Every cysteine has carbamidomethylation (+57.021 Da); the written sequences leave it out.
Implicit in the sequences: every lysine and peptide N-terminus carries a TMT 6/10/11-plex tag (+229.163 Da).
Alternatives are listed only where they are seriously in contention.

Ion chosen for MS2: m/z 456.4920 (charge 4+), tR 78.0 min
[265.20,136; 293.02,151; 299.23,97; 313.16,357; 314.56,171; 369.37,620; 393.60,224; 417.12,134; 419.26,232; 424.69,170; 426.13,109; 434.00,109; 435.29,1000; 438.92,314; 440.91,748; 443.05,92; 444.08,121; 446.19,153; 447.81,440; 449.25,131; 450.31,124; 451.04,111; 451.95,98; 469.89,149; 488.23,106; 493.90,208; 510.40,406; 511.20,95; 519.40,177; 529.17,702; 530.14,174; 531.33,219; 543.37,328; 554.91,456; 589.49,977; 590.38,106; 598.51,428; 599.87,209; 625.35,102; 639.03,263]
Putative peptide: NSGHIVTVASVCGHR
Match probability: 99%
Chemical formula: C73[13C]4H128N25[15N]O23S
Calculated mass: 1821.9471 Da
Precursor mass error: -4.5 ppm
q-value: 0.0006
Measured neutral mass: 1821.939 Da
Explained peaks: 529.17 y4; 369.37 y3; 554.91 b9++; 598.51 b10++; 313.16 b4++; 543.37 y10++; 419.26 b6++; 393.60 y7++; 599.87 y11++; 493.90 y9++; 519.40 b8++; 530.14 y4 isotope; 469.89 b7++; 488.23 b3; 625.35 b4

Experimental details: Sample source (organism): Rattus norvegicus. Recorded for this sample: strain: Han Wistar (RjHan:WI); time: 12 weeks on diet; diet: CDAA and CSAA animals mixed in one TMT plex. Enzymatic digestion was performed using trypsin. The mass spectrometer used was Orbitrap Fusion Lumos, with CID as the fragmentation method. Fragment tolerance: 0.5 m/z.